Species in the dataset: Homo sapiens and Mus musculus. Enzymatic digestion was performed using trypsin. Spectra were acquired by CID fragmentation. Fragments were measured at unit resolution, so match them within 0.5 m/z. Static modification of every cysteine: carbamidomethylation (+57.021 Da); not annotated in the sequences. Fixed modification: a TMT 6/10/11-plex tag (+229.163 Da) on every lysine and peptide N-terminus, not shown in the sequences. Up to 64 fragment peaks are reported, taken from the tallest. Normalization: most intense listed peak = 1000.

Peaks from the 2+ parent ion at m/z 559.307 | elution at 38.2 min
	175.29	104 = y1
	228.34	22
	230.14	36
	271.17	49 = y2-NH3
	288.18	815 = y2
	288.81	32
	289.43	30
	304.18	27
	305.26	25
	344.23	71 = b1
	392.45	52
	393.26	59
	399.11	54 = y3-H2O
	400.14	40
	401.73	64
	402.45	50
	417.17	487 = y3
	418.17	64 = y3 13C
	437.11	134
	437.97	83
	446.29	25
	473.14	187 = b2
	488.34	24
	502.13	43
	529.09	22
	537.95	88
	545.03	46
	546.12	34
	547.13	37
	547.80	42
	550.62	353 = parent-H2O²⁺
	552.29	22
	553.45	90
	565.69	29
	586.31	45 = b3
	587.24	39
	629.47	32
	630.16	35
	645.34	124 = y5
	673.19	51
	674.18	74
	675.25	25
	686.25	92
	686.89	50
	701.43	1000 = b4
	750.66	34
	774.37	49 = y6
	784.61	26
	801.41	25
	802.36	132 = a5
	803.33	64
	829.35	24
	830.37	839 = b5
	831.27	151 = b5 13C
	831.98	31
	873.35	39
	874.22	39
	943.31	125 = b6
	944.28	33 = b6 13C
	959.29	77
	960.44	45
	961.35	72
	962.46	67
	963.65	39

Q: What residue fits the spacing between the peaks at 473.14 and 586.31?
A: Observed difference: 113.17. Matching residue: leucine or isoleucine (L/I). Residue mass: 113.08.

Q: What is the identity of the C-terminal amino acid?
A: It is arginine (R).

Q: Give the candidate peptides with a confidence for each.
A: {"NEIDELR": 0.95}